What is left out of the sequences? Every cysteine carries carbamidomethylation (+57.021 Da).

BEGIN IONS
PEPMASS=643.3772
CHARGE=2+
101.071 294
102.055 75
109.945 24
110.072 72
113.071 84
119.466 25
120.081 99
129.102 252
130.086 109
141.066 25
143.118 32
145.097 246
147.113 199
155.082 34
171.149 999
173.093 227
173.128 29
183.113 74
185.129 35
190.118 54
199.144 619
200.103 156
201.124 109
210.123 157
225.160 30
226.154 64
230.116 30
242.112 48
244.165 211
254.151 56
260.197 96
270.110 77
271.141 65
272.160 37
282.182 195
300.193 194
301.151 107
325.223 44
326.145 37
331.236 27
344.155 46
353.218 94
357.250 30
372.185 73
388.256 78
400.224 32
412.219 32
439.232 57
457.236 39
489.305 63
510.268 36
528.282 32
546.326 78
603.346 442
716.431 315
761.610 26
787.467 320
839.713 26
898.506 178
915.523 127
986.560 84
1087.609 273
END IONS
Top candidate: VVTAQALGGTGALK
How sure: 99%
Modified residues: none
Elemental formula: C56H100N16O18
Theoretical neutral mass: 1284.7402 Da
Error: -0.2 ppm
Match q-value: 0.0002
Protein: Aminotransferase (tyrB1, Q0KCH9)
Position in protein: 97-110
Species: Cupriavidus necator
Residues the ladder does not order: none
Ions assigned:
171.149,a2
199.144,b2
603.346,y7
787.467,y9
716.431,y8
101.071,immonium Q
1087.609,y12
129.102,y1-18
145.097,internal TA-28
173.093,internal TA
147.113,y1
282.182,b3-18
300.193,b3
898.506,b10
200.103,internal AQ
915.523,y10
130.086,y1-17
201.124,internal VT
301.151,internal TAQ
260.197,y2
353.218,b4-18
986.560,y11
388.256,y4
546.326,y6
183.113,internal VT-18
372.185,internal TAQA
271.141,internal AQA
489.305,y5
254.151,internal VTA-18
272.160,internal VTA
185.129,internal AL
155.082,internal TA-18
230.116,internal TGA
173.128,internal VT-28
331.236,y3

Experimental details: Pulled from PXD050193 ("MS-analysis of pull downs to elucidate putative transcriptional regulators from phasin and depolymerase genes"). Derived from Cupriavidus necator H16. Sample conditions: strain: Re2058/pCB113 (derived from H16); material: promoter pull-down eluate from crude protein extract; medium: mineral salts medium with canola oil and urea; treatment: promoter DNA pull-down. Enzyme used for proteolysis: trypsin. Instrument for these spectra: Q Exactive HF. Note that fragments of known charge are reported as if singly charged.